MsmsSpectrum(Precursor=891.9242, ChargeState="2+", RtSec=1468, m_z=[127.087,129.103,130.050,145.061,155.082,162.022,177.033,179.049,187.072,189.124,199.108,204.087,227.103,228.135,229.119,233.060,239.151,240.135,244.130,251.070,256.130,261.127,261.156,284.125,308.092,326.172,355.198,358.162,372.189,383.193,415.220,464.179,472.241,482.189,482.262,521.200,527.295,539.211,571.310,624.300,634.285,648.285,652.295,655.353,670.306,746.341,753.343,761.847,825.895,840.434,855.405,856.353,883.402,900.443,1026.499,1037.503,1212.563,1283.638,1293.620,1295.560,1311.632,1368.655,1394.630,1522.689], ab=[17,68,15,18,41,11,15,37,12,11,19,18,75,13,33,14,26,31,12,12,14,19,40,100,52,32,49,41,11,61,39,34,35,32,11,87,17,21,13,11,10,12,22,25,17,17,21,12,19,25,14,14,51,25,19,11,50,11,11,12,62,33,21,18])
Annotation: [(261.156, "y2"), (900.443, "y8"), (1037.503, "y9"), (130.050, "b1"), (358.162, "b3"), (746.341, "b6"), (883.402, "b7"), (1295.560, "b11"), (648.285, "b11++"), (1394.630, "b12"), (1522.689, "b13"), (761.847, "b13++"), (825.895, "b14++"), (244.130, "y2-NH3"), (372.189, "y3-NH3"), (855.405, "a7")]
Best hit: (ac)-SLDMKEHPDAEVQKN - very strong, 99%
Modified residues: acetylation on the N-terminus
Error: +4.7 ppm
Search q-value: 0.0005
From protein: Thiopurine S-methyltransferase (Tpmt, O55060)
Residues: 2-16
Precursor neutral mass: 1781.834 Da
Residues whose order the peaks leave open: L2-D3, M4-E6, P8-E11

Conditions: Sample from Mus musculus. Experimental condition: material: liver; strain: C57BL/KS; genotype: Lepr db/+; health: lean control; time: age 15 weeks. There was no protease digestion in this experiment. Fragmentation | HCD.